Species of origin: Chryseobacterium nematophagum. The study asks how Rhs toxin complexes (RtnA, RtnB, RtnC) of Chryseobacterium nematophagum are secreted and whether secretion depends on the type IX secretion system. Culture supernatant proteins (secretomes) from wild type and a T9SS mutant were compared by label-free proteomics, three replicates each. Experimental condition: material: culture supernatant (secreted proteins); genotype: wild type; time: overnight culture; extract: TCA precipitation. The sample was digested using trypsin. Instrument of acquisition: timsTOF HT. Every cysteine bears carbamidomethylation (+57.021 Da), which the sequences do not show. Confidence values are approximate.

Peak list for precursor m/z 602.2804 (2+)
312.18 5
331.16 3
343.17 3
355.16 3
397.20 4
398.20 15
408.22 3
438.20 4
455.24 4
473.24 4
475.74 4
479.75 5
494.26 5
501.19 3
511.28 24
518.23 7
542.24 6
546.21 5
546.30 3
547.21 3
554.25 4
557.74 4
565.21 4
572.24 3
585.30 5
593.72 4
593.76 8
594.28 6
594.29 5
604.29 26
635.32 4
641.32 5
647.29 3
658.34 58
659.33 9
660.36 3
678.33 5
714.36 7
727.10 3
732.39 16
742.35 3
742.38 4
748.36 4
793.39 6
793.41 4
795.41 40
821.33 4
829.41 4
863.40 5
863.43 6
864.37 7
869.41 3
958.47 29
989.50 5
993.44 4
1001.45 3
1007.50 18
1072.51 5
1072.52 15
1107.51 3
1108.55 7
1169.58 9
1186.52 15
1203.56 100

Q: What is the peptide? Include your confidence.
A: MNYHFQAHR (confidence 99%)

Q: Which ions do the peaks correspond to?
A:
312.18 → y2
398.20 → y6 2+
511.28 → y4
546.21 → b4
593.76 → parent-NH3 2+
641.32 → y5-NH3
658.34 → y5
795.41 → y6
821.33 → b6
958.47 → y7
1072.51 → y8
1203.56 → parent

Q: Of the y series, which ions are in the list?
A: y2, y4, y5, y6, y7 and y8.

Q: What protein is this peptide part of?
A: DinB family protein (D1632_07630, A0A3M7LAA4), residues 1 to 9 (not unique: other genes encoding it, 1).